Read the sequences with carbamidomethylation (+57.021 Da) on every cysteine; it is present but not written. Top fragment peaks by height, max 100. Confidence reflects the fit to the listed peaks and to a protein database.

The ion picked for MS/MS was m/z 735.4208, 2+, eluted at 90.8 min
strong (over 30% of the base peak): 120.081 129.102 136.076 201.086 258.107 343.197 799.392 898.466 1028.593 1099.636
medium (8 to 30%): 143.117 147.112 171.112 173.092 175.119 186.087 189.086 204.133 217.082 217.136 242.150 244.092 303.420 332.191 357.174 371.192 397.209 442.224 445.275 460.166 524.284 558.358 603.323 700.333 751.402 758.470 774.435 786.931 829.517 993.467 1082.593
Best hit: AEGIAAQATVLIQKG
Estimated probability: 0.99
Next best: none
PTMs: none | Mass error: +1.4 ppm | Backbone bonds with an ion: 10 of 14 | Source protein: 2-C-methyl-D-erythritol 2,4-cyclodiphosphate synthase (ispF, A0ABM5M3I9) | Residues whose order the peaks leave open: A1-E2, A6-Q7, T9-V10, K14-G15
Annotated peaks: 204.133 y2, 332.191 y3, 445.275 y4, 558.358 y5, 758.470 y7, 829.517 y8, 1028.593 y10, 1099.636 y11, 201.086 b2, 258.107 b3, 371.192 b4, 442.224 b5, 173.092 a2, 343.197 a4, 242.150 internal GIA

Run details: Sample: Bacillus atrophaeus ATCC 9372. Sample details: strain: ATCC 9372; material: spores; extract: SDS-PAGE single band, trypsin digest. The proteins underwent trypsin digestion. The peptides were measured on Q Exactive HF.